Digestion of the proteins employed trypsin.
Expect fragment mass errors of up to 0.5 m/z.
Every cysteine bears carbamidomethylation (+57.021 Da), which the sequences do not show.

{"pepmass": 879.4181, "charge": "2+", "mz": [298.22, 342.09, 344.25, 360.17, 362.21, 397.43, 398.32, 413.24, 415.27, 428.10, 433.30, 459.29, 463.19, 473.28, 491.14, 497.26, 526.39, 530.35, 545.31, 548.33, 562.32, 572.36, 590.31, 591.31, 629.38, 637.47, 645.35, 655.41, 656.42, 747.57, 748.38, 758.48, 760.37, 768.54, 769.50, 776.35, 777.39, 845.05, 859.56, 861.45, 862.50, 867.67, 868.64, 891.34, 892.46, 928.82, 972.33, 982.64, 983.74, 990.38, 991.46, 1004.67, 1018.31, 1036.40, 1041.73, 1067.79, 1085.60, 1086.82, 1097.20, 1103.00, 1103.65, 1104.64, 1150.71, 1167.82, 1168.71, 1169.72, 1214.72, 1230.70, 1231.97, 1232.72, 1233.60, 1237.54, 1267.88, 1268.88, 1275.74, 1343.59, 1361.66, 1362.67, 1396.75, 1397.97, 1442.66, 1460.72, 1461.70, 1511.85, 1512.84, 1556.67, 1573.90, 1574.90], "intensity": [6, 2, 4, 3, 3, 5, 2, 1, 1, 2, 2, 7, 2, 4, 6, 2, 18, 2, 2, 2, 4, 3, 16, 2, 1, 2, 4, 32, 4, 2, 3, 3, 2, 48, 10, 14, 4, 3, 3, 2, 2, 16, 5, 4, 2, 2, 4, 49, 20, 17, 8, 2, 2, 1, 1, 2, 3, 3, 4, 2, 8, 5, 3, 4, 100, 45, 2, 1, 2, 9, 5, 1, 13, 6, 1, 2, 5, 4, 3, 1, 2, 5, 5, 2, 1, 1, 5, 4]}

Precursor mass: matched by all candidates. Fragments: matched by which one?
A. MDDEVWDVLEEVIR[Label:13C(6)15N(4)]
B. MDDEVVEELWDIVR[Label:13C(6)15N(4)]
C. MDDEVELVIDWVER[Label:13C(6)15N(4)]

The answer is A. The number of matched b and y ions is 22 for A, 10 for B and 9 for C.

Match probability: 0.99
Identified fragments:
- 298.22: y2
- 397.43: y3
- 526.39: y4
- 655.41: y5
- 768.54: y6
- 867.67: y7
- 982.64: y8
- 1168.71: y9
- 1267.88: y10
- 1396.75: y11
- 362.21: b3
- 491.14: b4
- 590.31: b5
- 776.35: b6
- 891.34: b7
- 990.38: b8
- 1103.65: b9
- 1232.72: b10
- 1361.66: b11
- 1460.72: b12
- 1573.90: b13
- 637.47: y5-H2O
- 1150.71: y9-H2O
- 344.25: b3-H2O
- 473.28: b4-H2O
- 572.36: b5-H2O
- 758.48: b6-H2O
- 972.33: b8-H2O
- 1085.60: b9-H2O
- 1214.72: b10-H2O
- 562.32: a5
- 748.38: a6
- 591.31: b5 13C
- 656.42: y5 13C
- 769.50: y6 13C
- 777.39: b6 13C
- 868.64: y7 13C
- 892.46: b7 13C
- 983.74: y8 13C
- 991.46: b8 13C
- 1104.64: b9 13C
- 1169.72: y9 13C
- 1233.60: b10 13C
- 1268.88: y10 13C
- 1362.67: b11 13C
- 1461.70: b12 13C
- 1574.90: b13 13C